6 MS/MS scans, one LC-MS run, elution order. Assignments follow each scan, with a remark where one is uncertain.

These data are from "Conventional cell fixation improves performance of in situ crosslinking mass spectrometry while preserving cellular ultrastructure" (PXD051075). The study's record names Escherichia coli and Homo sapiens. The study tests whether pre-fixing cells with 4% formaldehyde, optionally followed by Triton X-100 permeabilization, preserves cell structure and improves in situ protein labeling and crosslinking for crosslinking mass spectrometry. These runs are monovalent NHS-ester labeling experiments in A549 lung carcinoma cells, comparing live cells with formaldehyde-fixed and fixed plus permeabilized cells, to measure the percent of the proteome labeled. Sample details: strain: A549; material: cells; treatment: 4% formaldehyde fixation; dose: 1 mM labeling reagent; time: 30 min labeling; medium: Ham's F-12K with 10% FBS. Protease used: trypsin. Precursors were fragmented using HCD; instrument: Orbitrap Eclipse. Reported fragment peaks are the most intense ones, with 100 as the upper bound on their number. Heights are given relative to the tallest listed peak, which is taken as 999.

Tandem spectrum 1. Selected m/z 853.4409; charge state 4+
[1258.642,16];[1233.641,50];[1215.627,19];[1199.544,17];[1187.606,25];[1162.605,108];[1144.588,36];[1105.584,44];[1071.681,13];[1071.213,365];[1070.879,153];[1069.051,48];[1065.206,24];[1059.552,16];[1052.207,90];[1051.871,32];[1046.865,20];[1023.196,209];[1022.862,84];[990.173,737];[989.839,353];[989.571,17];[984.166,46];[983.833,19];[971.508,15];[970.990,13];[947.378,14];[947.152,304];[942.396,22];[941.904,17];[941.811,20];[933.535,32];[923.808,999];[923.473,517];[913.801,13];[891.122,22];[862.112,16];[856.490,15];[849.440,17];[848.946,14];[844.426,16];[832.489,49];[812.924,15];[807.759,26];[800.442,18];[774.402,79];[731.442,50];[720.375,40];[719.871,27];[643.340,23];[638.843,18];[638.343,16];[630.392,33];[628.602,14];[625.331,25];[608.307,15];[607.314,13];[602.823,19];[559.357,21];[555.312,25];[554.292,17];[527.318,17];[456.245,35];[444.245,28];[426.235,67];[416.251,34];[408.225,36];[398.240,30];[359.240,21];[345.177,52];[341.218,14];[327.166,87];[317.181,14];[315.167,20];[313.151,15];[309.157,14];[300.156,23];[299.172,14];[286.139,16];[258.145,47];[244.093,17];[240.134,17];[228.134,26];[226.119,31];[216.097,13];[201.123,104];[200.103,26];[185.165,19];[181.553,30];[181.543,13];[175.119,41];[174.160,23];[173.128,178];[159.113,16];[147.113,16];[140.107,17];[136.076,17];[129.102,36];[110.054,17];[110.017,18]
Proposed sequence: SLGSVQAPSYGARPVSSAASVYAGAGGSGSR[Methyl]ISVSR
Assignment confidence: very weak
Labelled peaks:
* 136.076 = imm(Y)
* 173.128 = a2
* 175.119 = y1
* 200.103 = internal-AGA
* 201.123 = b2
* 240.134 = b3-H2O
* 258.145 = b3
* 299.172 = internal-VQA
* 315.167 = internal-SVQ
* 317.181 = a4
* 327.166 = b4-H2O
* 345.177 = b4
* 416.251 = a5
* 426.235 = b5-H2O
* 444.245 = b5
* 554.292 = b6-H2O
* 602.823 = y13^2+
* 625.331 = b7-H2O
* 638.343 = y14^2+
* 638.843 = y14^2+ M+1
* 643.340 = b7
* 719.871 = y15^2+
* 720.375 = y15^2+ M+1
* 807.759 = y26^3+
* 812.924 = y17^2+
* 849.440 = b18-H2O^2+
* 862.112 = y27^3+
* 891.122 = y28^3+
* 923.473 = y29^3+
* 923.808 = y29^3+ M+1
* 947.152 = y30^3+
* 970.990 = y21^2+
* 989.839 = y31^3+
* 990.173 = y31^3+ M+1
* 1022.862 = y32^3+
* 1023.196 = y32^3+ M+1
* 1051.871 = y33^3+
* 1052.207 = y33^3+ M+1
* 1059.552 = y11-NH3
* 1069.051 = y23^2+
* 1070.879 = y34^3+
* 1071.213 = y34^3+ M+1
* 1187.606 = y13-NH3
* 1258.642 = y14-NH3

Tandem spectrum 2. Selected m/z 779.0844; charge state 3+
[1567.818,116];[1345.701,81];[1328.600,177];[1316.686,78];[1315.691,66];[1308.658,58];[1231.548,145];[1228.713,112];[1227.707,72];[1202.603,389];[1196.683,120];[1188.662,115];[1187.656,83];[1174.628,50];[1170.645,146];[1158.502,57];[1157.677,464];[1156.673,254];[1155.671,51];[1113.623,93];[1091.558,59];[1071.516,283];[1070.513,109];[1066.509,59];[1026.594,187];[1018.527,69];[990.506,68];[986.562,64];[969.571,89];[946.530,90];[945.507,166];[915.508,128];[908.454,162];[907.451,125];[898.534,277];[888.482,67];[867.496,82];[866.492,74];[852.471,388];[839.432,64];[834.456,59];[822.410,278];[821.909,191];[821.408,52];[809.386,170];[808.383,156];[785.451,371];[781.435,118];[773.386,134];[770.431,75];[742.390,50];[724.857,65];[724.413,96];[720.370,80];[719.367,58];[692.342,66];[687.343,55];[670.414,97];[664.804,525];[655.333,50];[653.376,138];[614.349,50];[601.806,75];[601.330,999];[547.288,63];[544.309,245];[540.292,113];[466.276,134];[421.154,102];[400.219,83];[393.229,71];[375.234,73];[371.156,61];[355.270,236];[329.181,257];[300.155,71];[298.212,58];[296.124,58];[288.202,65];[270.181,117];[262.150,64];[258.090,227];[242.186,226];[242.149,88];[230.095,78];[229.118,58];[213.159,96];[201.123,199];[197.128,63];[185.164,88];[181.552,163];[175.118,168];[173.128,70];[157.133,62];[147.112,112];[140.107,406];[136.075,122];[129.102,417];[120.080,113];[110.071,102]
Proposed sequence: FAAHLIAGAPSEGSGALK[Propionyl]PELSR
Assignment confidence: strong
Precursor mass error: -0.8 ppm
Labelled peaks:
* 110.071 = imm(H)
* 120.080 = imm(F)
* 175.118 = y1
* 242.149 = internal-IAG
* 262.150 = y2
* 298.212 = internal-LIA
* 329.181 = internal-SGAL
* 371.156 = internal-PSEG
* 375.234 = y3
* 393.229 = y6^2+
* 540.292 = b5
* 601.330 = y5
* 653.376 = b6
* 655.333 = b14^2+
* 724.413 = b7
* 742.390 = y14^2+
* 781.435 = b8
* 785.451 = y6
* 834.456 = b9-H2O
* 852.471 = b9
* 898.534 = y7
* 969.571 = y8
* 1026.594 = y9
* 1113.623 = y10
* 1170.645 = y11

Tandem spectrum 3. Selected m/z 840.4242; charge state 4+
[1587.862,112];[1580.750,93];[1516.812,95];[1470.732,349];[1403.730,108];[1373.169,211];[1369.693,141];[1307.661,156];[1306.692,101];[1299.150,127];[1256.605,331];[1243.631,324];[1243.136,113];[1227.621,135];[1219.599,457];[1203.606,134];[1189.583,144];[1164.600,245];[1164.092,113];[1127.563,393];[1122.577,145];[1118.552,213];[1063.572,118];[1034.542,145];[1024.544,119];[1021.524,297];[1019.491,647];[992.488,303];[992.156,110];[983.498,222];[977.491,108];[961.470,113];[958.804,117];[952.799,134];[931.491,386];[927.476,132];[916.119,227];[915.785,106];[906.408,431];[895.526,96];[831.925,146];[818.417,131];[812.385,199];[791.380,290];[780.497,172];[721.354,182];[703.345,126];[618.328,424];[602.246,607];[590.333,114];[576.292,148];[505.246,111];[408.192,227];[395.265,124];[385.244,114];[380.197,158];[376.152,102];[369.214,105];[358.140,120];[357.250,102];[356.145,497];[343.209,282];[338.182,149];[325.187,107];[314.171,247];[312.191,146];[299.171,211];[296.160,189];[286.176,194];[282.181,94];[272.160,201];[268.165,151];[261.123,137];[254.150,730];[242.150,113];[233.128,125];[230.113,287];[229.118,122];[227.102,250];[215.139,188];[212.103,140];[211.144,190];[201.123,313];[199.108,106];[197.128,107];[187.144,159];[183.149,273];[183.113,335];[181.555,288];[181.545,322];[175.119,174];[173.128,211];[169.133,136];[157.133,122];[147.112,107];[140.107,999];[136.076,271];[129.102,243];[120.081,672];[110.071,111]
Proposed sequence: VTALTQMESAC[Carbamidomethyl]VTIHEALK[Propionyl]TVIDSQTHYR
Assignment confidence: strong
Precursor mass error: -0.6 ppm
Labelled peaks:
* 110.071 = imm(H)
* 136.076 = imm(Y)
* 173.128 = a2
* 175.119 = y1
* 183.113 = b2-H2O
* 201.123 = b2
* 254.150 = b3-H2O
* 268.165 = internal-TAL-H2O
* 272.160 = b3
* 286.176 = internal-TAL
* 296.160 = internal-EAL-H2O
* 314.171 = internal-EAL
* 338.182 = y2
* 357.250 = a4
* 385.244 = b4
* 576.292 = y4
* 791.380 = y6
* 906.408 = y7
* 915.785 = y23^3+
* 916.119 = y23^3+ M+1
* 927.476 = y15^2+
* 961.470 = b9
* 992.156 = y25^3+
* 992.488 = y25^3+ M+1
* 1019.491 = y8
* 1034.542 = y17^2+
* 1118.552 = y9
* 1164.092 = y19^2+
* 1164.600 = y19^2+ M+1
* 1219.599 = y10
* 1243.136 = y21^2+
* 1243.631 = y21^2+ M+1
* 1299.150 = y22-NH3^2+
* 1307.661 = y22^2+
* 1373.169 = y23^2+
* 1403.730 = y11
* 1516.812 = y12
* 1587.862 = y13

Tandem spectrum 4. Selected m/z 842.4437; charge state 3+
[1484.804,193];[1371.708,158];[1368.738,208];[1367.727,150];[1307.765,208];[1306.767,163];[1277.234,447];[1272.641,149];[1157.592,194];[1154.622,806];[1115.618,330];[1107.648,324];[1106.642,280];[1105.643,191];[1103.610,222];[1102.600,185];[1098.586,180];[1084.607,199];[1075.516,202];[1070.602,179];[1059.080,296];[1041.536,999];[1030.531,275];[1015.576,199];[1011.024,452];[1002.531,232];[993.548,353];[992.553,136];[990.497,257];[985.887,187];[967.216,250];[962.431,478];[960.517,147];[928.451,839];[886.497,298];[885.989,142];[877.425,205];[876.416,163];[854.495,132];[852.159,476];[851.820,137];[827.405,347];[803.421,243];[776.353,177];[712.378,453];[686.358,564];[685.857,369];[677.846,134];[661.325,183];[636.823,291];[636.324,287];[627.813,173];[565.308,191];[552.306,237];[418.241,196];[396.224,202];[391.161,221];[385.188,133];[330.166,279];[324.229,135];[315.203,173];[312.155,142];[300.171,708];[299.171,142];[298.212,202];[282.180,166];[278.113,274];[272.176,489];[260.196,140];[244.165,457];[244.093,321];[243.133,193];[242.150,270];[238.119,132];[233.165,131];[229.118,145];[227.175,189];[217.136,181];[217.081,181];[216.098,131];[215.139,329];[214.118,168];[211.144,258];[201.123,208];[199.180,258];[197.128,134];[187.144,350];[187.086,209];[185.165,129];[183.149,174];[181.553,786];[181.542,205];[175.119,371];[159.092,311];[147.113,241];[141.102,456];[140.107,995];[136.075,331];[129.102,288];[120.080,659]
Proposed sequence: TDLFQRDPK[Carbamidomethyl]NVLITDFFGSVR
Assignment confidence: moderate
Labelled peaks:
* 120.080 = imm(F)
* 175.119 = y1
* 217.081 = b2
* 312.155 = b3-H2O
* 330.166 = b3
* 418.241 = y4
* 565.308 = y5
* 627.813 = b10-H2O^2+
* 636.823 = b10^2+
* 677.846 = b11-NH3^2+
* 686.358 = b11^2+
* 712.378 = y6
* 827.405 = y7
* 876.416 = b7
* 928.451 = y8
* 1041.536 = y9
* 1098.586 = y18^2+
* 1154.622 = y10
* 1272.641 = b10
* 1367.727 = y12
* 1368.738 = y12 M+1
* 1371.708 = b11
* 1484.804 = b12

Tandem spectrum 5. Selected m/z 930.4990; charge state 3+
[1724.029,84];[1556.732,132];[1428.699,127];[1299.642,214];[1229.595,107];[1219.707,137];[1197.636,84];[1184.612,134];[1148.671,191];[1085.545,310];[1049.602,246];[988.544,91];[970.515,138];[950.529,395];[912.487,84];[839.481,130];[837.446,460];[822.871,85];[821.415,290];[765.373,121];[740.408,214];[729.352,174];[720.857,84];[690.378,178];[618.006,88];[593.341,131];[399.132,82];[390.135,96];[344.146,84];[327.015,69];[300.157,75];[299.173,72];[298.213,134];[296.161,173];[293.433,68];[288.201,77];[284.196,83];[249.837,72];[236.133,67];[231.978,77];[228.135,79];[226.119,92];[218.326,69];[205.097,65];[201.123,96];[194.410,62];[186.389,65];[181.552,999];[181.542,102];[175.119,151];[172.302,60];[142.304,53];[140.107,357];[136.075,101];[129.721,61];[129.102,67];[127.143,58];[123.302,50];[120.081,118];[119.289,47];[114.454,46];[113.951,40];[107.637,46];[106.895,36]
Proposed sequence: IK[Propionyl]EDEDDKTVLDLAVVLFETATLR
Assignment confidence: weak
Labelled peaks:
* 120.081 = imm(F)
* 175.119 = y1
* 284.196 = internal-LAV
* 288.201 = y2
* 298.213 = b2
* 300.157 = internal-DLA
* 690.378 = y6
* 729.352 = b12^2+
* 821.415 = b14^2+
* 837.446 = y7
* 950.529 = y8
* 1049.602 = y9
* 1148.671 = y10
* 1219.707 = y11
* 1229.595 = b10

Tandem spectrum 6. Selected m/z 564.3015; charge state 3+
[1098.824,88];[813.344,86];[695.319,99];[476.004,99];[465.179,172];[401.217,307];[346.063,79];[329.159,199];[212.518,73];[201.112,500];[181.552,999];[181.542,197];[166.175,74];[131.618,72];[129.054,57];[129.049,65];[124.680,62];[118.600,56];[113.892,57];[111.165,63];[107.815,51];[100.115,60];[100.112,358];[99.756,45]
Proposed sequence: unknown